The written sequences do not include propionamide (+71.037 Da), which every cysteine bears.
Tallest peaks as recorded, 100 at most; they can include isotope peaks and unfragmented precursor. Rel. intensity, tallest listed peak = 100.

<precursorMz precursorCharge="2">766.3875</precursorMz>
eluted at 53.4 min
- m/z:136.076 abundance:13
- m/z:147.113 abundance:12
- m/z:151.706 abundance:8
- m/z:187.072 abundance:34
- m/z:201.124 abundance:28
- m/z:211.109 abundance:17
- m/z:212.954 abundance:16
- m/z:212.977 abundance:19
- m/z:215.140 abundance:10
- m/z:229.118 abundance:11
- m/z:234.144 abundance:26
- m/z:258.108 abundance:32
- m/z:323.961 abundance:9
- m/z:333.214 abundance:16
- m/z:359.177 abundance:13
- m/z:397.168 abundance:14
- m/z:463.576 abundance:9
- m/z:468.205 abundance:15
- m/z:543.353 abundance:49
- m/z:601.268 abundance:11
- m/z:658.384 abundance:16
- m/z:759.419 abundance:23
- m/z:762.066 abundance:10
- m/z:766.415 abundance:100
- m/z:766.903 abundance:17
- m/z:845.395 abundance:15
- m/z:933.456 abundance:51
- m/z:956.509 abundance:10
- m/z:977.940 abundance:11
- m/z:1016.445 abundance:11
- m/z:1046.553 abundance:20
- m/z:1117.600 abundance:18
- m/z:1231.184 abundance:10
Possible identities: {"EVGEALCTDPLVSK": 0.99}
Elemental formula: C65H110N16O24S
Monoisotopic mass: 1530.7600 Da
Mass error: +0.3 ppm
Share of listed intensity explained: 59%
Backbone bonds with an ion: 10 of 13
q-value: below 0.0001
Source protein: Succinate-semialdehyde dehydrogenase (ALDH5A1, A0AAA9TXM1)
Organism: Bos taurus
Measured neutral mass: 1530.760 Da
Stretches of unproven order: E1-V2, G3-E4, P10-L11
Peak assignments: 147.11 [y1]; 187.07 [int(GE)]; 201.12 [a2]; 211.11 [b2-H2O]; 229.12 [b2]; 234.14 [y2]; 258.11 [int(GEA)]; 333.21 [y3]; 359.18 [int(ALC)]; 397.17 [b4-H2O]; 468.21 [b5-H2O]; 543.35 [y5]; 658.38 [y6]; 759.42 [y7]; 933.46 [y8]; 1046.55 [y9]; 1117.60 [y10]

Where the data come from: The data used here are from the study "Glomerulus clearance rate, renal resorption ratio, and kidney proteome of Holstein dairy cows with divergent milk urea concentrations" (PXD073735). Organism of origin: Bos taurus. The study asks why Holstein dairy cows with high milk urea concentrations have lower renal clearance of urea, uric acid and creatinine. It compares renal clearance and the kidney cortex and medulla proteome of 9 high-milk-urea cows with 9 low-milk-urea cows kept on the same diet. Sample conditions: strain: German Holstein; material: kidney cortex and medulla; medium: total mixed ration, 15% crude protein. The proteins underwent trypsin digestion. Spectra were acquired on Q Exactive HF.